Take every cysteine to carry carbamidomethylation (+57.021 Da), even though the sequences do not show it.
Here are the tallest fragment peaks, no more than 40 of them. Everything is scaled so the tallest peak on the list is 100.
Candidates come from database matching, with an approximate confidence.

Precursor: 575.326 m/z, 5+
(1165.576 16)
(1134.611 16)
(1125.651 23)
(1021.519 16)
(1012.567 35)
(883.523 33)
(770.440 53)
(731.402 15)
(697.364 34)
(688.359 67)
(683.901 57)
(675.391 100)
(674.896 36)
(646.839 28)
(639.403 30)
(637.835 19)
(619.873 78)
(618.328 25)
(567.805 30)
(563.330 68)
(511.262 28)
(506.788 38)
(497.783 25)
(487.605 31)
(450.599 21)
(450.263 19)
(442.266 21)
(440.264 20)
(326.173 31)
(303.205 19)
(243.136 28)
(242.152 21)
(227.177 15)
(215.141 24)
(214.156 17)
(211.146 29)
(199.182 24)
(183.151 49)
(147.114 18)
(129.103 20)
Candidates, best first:
  PLDYYRVNLTGTIQLLEIMKAHGVK | very strong
Modifications: none
Calculated mass: 2871.5681 Da
Explained intensity: 92%
Backbone bonds with an ion: 17 of 24
Protein's organism: Homo sapiens
Annotation:
- y1, 147.114
- y3, 303.205
- y4, 440.264
- y6, 639.403
- y7, 770.440
- y8, 883.523
- y8^2, 442.266
- y9, 1012.567
- y9^2, 506.788
- y10, 1125.651
- y10^2, 563.330
- y11^2, 619.873
- y12^2, 683.901
- b2, 211.146
- b3, 326.173
- b8, 1021.519
- b8^2, 511.262
- b9, 1134.611
- b9^2, 567.805
- b10^2, 618.328
- b11^2, 646.839
- b12^2, 697.364
- y1-H2O, 129.103
- y9-H2O^2, 497.783
- y12-H2O^2, 674.896
- y12-NH3^2, 675.391
- b11-H2O^2, 637.835
- b12-H2O^2, 688.359
- a2, 183.151
- LL-CO internal, 199.182
- IQ-CO internal, 214.156
- LT internal, 215.141
- LL internal, 227.177
- IQ internal, 242.152
- LE internal, 243.136

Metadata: Biological source: Homo sapiens. Cleaved with trypsin. The spectra were recorded with HCD fragmentation.